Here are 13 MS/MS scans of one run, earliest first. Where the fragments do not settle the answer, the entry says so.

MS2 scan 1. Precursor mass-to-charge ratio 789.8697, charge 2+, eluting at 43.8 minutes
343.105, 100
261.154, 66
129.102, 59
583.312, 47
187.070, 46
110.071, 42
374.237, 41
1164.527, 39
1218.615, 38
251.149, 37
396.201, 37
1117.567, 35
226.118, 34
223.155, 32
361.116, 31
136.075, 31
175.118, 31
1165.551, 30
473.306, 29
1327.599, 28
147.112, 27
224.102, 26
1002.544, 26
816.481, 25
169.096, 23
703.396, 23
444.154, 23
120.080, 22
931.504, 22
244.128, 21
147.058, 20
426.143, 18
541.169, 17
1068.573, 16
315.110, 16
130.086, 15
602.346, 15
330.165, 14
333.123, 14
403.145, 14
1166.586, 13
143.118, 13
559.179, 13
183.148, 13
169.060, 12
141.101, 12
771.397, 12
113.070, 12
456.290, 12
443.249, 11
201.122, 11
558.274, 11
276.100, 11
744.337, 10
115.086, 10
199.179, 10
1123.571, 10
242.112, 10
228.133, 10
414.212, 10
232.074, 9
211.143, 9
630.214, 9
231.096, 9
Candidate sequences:
* HLYPEC(cam)VEVFER isolated at M+1 (0.30)
Ions assigned:
110.071: imm(H)
120.080: imm(F)
136.075: imm(Y)
175.118: y1+
223.155: a2+
251.149: b2+
396.201: b3-H2O+
414.212: b3+
1164.527: y9+
1327.599: y10+

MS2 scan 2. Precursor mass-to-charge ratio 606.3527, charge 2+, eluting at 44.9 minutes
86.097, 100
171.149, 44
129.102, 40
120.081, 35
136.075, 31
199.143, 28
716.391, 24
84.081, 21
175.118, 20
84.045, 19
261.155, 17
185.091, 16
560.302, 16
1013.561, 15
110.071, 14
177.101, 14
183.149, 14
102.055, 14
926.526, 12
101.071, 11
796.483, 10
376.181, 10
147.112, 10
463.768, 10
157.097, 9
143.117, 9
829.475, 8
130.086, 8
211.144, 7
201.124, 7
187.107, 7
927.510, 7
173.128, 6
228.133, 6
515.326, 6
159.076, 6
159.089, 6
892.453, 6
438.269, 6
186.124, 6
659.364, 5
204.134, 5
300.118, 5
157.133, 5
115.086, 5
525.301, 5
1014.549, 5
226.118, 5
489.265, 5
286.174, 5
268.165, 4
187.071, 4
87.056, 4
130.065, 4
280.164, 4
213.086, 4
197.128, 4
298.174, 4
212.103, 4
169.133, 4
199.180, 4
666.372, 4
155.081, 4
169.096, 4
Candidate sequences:
* VVSPLGVAID(cam)GK (0.75)
Ions assigned:
84.081: imm(K-NH3)
86.097: imm(L/I)
129.102: y1-H2O+
130.086: y1-NH3+
147.112: y1+
157.097: GV internal
171.149: a2+
183.149: PL-CO internal
185.091: SP internal
186.124: y2-H2O+
187.107: y2-NH3+
199.143: b2+
204.134: y2+
211.144: PL internal
228.133: GVA internal
268.165: b3-H2O+
280.164: SPL-H2O internal
286.174: b3+
298.174: SPL internal
376.181: y3+
438.269: PLGVA internal
463.768: y9++
489.265: y4+
560.302: y5+
659.364: y6+
716.391: y7+
829.475: y8+
926.526: y9+
1013.561: y10+

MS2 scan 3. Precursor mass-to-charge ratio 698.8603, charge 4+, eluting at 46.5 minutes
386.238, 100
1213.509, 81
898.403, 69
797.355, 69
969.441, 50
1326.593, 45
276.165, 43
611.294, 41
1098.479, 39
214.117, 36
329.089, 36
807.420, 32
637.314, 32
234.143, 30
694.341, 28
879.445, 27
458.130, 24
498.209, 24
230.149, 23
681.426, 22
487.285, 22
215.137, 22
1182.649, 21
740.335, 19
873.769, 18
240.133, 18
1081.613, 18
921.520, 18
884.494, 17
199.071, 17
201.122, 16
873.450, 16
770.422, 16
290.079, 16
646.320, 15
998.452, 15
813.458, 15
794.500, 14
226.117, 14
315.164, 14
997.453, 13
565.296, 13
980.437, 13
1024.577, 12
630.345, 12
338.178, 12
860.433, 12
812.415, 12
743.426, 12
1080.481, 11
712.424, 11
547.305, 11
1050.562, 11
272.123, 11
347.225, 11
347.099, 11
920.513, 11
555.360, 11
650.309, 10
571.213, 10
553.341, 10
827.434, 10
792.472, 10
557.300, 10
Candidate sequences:
* (cam)-VGTVGRPLIGTETKIDEATGELC(cam)YR (0.85)
Ions assigned:
214.117: b2+
315.164: b3+
338.178: y2+
498.209: y3+
611.294: y4+
740.335: y5+
797.355: y6+
860.433: y23+++
879.445: y24+++
898.403: y7+
969.441: y8+
1080.481: y9-H2O+
1098.479: y9+
1213.509: y10+
1326.593: y11+

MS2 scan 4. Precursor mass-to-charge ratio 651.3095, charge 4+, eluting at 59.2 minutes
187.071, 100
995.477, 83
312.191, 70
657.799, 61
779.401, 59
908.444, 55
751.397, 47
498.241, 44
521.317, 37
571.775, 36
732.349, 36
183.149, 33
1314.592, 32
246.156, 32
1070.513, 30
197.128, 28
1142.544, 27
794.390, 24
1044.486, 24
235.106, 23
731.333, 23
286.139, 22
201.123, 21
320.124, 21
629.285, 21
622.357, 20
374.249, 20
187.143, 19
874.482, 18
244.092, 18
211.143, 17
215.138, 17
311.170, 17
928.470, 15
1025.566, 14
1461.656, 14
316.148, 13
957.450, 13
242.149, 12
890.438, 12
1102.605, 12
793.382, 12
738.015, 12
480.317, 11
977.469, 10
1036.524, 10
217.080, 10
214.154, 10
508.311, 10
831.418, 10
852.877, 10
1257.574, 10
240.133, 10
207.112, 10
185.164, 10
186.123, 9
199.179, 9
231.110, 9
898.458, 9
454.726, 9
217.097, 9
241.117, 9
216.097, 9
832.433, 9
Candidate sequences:
* DAVPLM(cam)TLNEFGDFSEEEFKAR (0.35)
* (cam)-DAVPLMTLNEFGDFSEEEFKAR (0.10)
These differ only in where the modification sits.
Ions assigned for the first candidate:
183.149: PL-CO internal
187.071: b2+
187.143: TL-CO internal
197.128: VP internal
207.112: FS-CO internal
211.143: PL internal
215.138: TL internal
216.097: NE-CO internal
217.080: SE internal
217.097: FS-H2O internal
235.106: FS internal
244.092: NE internal
246.156: y2+
286.139: b3+
320.124: FGD internal
374.249: y3+
454.726: y7++
498.241: y8++
521.317: y4+
571.775: y9++
629.285: y10++
657.799: y11++
731.333: y12++
779.401: y6+
852.877: y14++
890.438: y7-H2O+
908.444: y7+
977.469: y8-H2O+
995.477: y8+
1142.544: y9+
1257.574: y10+
1314.592: y11+
1461.656: y12+

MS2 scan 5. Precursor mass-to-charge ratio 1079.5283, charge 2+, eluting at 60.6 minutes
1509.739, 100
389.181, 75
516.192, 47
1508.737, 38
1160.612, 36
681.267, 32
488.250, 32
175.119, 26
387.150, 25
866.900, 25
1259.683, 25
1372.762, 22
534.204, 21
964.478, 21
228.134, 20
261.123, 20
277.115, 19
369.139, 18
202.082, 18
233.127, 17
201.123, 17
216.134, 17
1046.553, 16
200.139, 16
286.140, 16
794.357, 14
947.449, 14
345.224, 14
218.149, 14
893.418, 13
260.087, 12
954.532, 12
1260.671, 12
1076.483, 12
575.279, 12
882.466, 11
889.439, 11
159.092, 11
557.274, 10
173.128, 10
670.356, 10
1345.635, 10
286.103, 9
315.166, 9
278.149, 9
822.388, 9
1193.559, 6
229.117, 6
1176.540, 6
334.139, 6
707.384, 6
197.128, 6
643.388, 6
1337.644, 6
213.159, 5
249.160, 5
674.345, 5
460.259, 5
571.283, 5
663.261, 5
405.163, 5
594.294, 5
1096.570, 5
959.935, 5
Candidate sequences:
* VGEFSKPEGEFLELGQSFR isolated at M+2 (0.75)
Ions assigned:
175.119: y1+
286.140: b3+
594.294: y5+
707.384: y6+
1096.570: y9+
1508.737: y13+
1509.739: y13+ 13C

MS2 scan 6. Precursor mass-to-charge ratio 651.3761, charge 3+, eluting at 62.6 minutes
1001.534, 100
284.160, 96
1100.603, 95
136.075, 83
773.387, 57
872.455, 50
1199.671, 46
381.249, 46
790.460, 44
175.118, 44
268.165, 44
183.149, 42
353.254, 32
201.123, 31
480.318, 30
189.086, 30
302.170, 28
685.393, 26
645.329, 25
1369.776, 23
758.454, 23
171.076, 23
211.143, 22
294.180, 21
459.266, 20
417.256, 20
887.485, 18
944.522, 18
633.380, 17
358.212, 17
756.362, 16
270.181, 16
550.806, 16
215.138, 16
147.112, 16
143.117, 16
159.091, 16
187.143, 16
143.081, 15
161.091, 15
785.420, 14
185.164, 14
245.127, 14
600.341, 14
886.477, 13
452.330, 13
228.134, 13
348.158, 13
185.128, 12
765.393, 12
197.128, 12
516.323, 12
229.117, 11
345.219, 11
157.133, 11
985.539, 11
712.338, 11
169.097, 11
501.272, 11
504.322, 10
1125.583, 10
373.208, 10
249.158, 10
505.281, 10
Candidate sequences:
* STLAPLGLVVGADELVGK(cam)R (0.75)
Ions assigned:
157.133: LA-CO internal
161.091: a2+
169.097: AP internal
171.076: b2-H2O+
175.118: y1+
183.149: PL-CO internal
185.128: LA internal
187.143: TL-CO internal
189.086: b2+
197.128: TL-H2O internal
211.143: PL internal
215.138: TL internal
228.134: VGA internal
268.165: PLG internal
270.181: GLV internal
284.160: b3-H2O+
302.170: b3+
373.208: b4+
381.249: PLGL internal
417.256: y3+
480.318: PLGLV internal
501.272: y9++
516.323: y4+
550.806: y10++
600.341: y11++
685.393: y13++
758.454: y6+
790.460: y15++
944.522: y8+
1001.534: y9+
1100.603: y10+
1199.671: y11+
1369.776: y13+

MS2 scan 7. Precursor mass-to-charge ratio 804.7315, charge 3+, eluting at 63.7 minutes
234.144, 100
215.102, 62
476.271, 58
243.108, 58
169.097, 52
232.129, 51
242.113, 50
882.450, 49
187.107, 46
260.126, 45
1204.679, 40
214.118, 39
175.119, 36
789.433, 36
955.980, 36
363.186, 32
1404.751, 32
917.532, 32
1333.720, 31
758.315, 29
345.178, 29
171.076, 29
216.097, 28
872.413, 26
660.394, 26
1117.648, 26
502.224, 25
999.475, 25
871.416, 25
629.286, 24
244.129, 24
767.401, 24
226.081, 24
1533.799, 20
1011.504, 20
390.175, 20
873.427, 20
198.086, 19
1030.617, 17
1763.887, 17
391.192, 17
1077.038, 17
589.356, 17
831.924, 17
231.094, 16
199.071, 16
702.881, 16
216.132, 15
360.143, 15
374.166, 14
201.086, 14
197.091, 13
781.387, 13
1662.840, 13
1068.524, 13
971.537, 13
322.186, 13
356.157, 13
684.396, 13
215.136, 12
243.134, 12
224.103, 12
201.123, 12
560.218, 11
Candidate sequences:
* (cam)-TTNQFTEEAESSLKEAILESK (0.55)
Ions assigned:
198.086: TN-H2O internal
201.086: EA internal
201.123: SL internal
216.097: TN internal
216.132: y2-H2O+
232.129: a2+
234.144: y2+
242.113: b2-H2O+
243.108: NQ internal
243.134: LE internal
260.126: b2+
322.186: y6-NH3++
345.178: y3-H2O+
356.157: b3-H2O+
363.186: y3+
374.166: b3+
390.175: NQF internal
476.271: y4+
502.224: b4+
589.356: y5+
660.394: y6+
702.881: y13++
767.401: y14++
789.433: y7+
831.924: y15++
882.450: y16++
917.532: y8+
955.980: y17++
1011.504: y18-NH3++
1030.617: y9+
1068.524: y19-NH3++
1077.038: y19++
1117.648: y10+
1204.679: y11+
1333.720: y12+
1404.751: y13+
1533.799: y14+
1662.840: y15+
1763.887: y16+

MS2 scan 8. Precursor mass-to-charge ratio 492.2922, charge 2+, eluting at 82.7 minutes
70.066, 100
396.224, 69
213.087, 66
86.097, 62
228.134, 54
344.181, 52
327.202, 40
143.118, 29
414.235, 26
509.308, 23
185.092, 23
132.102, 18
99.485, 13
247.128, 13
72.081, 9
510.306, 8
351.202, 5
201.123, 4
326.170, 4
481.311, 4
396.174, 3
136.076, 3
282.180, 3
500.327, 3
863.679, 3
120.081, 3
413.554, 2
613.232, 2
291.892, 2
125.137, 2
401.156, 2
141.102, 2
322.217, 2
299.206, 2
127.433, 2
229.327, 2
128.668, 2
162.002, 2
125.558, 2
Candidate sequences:
* (cam)-LGVSILPDL (0.75)
Ions assigned:
70.066: imm(P)
72.081: imm(V)
86.097: imm(L/I)
132.102: y1+
143.118: a1+
185.092: PD-CO internal
201.123: SI internal
213.087: PD internal
228.134: b2+
247.128: y2+
299.206: a3+
326.170: y3-H2O+
327.202: b3+
344.181: y3+
396.224: b4-H2O+
414.235: b4+
509.308: b5-H2O+

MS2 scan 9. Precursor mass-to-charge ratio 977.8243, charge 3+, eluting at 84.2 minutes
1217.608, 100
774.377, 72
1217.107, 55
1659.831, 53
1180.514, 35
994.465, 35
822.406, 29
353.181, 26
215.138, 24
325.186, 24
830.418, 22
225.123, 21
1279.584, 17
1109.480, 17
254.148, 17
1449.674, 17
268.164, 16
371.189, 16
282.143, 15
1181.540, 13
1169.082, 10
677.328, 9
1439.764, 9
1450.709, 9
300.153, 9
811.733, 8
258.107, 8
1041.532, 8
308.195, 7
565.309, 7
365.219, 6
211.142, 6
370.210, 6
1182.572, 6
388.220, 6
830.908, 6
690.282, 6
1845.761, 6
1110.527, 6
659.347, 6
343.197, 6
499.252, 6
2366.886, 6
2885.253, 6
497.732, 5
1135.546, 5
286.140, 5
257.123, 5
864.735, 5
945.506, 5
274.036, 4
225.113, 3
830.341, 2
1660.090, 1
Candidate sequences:
* ELGAQPPLGFFDPLGLVADGDQEKFDR (0.90)
Ions assigned:
211.142: PL internal
215.138: a2+
225.123: b2-H2O+
257.123: GAQ internal
258.107: QE internal
268.164: PLG internal
282.143: b3-H2O+
286.140: VAD internal
300.153: b3+
308.195: PPL internal
343.197: a4+
353.181: b4-H2O+
365.219: PPLG internal
370.210: LGAQ internal
371.189: b4+
497.732: y8++
499.252: b5+
565.309: y4+
677.328: y5-NH3+
822.406: y6+
830.418: y15++
994.465: y8+
1109.480: y9+
1180.514: y10+
1217.107: y22++
1217.608: y22++ 13C
1279.584: y11+
1449.674: y13+
1659.831: y15+

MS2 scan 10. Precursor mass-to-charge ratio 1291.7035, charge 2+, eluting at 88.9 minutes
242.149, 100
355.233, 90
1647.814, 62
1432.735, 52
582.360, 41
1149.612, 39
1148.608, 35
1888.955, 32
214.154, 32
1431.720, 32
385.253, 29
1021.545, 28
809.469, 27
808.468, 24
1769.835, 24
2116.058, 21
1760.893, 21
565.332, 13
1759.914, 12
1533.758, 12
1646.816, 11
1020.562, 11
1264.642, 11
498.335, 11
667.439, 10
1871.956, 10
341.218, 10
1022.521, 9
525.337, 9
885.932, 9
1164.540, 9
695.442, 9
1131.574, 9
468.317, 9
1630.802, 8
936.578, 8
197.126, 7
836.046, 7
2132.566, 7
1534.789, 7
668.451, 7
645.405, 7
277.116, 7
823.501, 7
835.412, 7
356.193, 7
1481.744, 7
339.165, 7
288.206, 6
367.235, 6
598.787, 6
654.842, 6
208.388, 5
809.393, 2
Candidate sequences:
* (cam)-IALLGGIQINTPADQPDYFLPLR (0.75)
Ions assigned:
214.154: a2+
242.149: b2+
288.206: y2+
341.218: LLGG internal
355.233: b3+
356.193: QIN internal
385.253: y3+
468.317: b4+
498.335: y4+
525.337: b5+
582.360: b6+
645.405: y5+
695.442: b7+
808.468: y6+
823.501: b8+
936.578: b9+
1020.562: y8+
1131.574: y9-NH3+
1148.608: y9+
1149.612: y9+ 13C
1431.720: y12+
1432.735: y12+ 13C
1646.816: y14+
1759.914: y15+

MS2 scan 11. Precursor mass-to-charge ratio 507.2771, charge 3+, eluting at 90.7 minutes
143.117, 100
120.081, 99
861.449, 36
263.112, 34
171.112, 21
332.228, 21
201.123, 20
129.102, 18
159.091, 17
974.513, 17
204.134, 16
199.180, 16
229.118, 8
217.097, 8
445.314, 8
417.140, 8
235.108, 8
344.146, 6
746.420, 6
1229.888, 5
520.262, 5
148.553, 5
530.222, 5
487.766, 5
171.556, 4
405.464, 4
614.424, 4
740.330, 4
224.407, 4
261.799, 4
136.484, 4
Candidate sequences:
* GIFDLIDDWLK(cam)K (0.45)
* GIFDLIDDWLKK(cam) (0.25)
These differ only in where the modification sits.
Ions assigned for the first candidate:
120.081: imm(F)
129.102: y1-H2O+
143.117: a2+
159.091: imm(W)
171.112: b2+
201.123: DL-CO internal
229.118: DL internal
332.228: y2+
344.146: IDD internal
417.140: DDW internal
445.314: y3+
487.766: y7++
530.222: IDDW internal
746.420: y5+
861.449: y6+
974.513: y7+

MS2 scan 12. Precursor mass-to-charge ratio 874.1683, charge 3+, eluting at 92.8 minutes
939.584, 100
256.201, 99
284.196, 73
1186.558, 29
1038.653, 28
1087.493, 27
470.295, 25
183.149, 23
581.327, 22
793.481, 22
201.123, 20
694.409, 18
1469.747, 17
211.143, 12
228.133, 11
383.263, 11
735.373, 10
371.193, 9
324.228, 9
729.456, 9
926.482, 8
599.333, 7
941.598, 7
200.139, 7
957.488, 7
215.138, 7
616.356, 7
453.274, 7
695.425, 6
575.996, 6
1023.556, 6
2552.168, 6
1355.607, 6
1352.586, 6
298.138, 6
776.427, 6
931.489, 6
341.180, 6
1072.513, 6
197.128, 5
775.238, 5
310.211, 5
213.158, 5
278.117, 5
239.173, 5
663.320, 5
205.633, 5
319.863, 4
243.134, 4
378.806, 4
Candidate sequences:
* (cam)-ILVTDAKIDDVNDIVPLLEQLVK (0.40)
Ions assigned:
183.149: PL-CO internal
197.128: VP internal
200.139: AK internal
201.123: VT internal
211.143: PL internal
213.158: LV internal
215.138: LE-CO internal
243.134: LE internal
256.201: a2+
284.196: b2+
310.211: IVP internal
324.228: PLL internal
371.193: LEQ internal
383.263: b3+
470.295: y8++
581.327: b5-H2O+
599.333: b5+
616.356: y5+
694.409: PLLEQL internal
729.456: y6+
735.373: b13++
939.584: y8+
1038.653: y9+
1469.747: b13+

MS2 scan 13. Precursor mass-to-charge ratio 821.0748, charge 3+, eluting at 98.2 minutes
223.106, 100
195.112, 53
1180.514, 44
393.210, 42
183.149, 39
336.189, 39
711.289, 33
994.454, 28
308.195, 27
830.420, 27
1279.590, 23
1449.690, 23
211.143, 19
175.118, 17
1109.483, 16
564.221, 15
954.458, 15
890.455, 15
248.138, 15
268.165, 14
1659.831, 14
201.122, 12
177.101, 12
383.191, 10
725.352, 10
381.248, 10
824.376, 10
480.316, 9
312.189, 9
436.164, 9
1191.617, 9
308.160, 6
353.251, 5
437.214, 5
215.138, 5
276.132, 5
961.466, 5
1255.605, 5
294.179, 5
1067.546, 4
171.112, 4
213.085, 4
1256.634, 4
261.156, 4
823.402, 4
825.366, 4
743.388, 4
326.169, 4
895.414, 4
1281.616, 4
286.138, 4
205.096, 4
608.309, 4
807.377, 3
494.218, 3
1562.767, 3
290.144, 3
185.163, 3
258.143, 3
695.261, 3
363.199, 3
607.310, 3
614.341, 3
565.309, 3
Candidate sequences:
* (cam)-AFC(cam)QFIATPITSLFEAIM(ox)AEK (0.75)
Ions assigned:
248.138: a2+
258.143: y2-H2O+
276.132: b2+
436.164: b3+
494.218: y4+
564.221: b4+
607.310: y5+
711.289: b5+
743.388: y7-CH4SO+
807.377: y7+
824.376: b6+
890.455: y8-CH4SO+
895.414: b7+
954.458: y8+
1067.546: y9+
1191.617: y11-CH4SO+
1255.605: y11+

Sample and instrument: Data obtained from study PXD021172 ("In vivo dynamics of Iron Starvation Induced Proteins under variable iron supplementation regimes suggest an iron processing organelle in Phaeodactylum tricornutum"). Sample: Phaeodactylum tricornutum. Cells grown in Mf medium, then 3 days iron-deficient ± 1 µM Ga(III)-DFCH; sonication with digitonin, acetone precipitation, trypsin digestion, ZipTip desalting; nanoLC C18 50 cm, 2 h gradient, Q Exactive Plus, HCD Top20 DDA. Proteins were digested with trypsin. Spectra were acquired on Q Exactive Plus.